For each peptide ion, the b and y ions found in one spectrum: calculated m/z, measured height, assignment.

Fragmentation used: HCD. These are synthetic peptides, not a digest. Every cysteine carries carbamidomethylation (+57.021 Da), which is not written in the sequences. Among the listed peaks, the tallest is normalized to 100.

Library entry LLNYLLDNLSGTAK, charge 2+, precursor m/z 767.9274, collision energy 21
(147.113 6) "y1";(218.150 8) "y2"
(227.175 28) "b2";(319.198 4) "y3"
(341.218 40) "b3";(376.219 18) "y4"
(463.251 20) "y5";(504.282 46) "b4"
(576.335 8) "y6";(597.822 2) "y11 2+"
(617.366 40) "b5";(654.843 36) "y12 2+"
(690.378 16) "y7";(711.385 8) "y13 2+"
(730.450 18) "b6";(805.405 70) "y8"
(845.477 6) "b7";(918.489 100) "y9"
(959.520 2) "b8";(1031.573 60) "y10"
(1072.604 6) "b9";(1159.636 4) "b10"
(1194.636 22) "y11";(1308.679 28) "y12"
(1317.705 2) "b12"

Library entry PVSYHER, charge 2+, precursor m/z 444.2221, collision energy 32
(175.119 28) "y1";(197.128 13) "b2"
(284.160 4) "b3";(302.646 1) "y4 2+"
(304.162 4) "y2";(346.162 5) "y5 2+"
(395.696 5) "y6 2+";(441.220 9) "y3"
(604.284 12) "y4";(691.316 100) "y5"

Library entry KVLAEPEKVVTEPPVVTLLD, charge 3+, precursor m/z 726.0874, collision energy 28
(134.045 4) "y1";(228.171 3) "b2"
(247.129 57) "y2";(341.255 1) "b3"
(360.213 6) "y3";(412.292 3) "b4"
(448.266 1) "b8 2+";(461.261 6) "y4"
(497.800 3) "b9 2+";(541.334 17) "b5"
(547.334 4) "b10 2+";(597.858 3) "b11 2+"
(638.387 14) "b6";(662.380 43) "b12 2+"
(710.906 24) "b13 2+";(759.432 6) "b14 2+"
(767.430 3) "b7";(808.967 100) "b15 2+"
(853.503 9) "y8";(858.501 63) "b16 2+"
(895.525 3) "b8";(909.025 94) "b17 2+"
(965.567 37) "b18 2+";(1194.709 1) "b11"
(1323.752 10) "b12"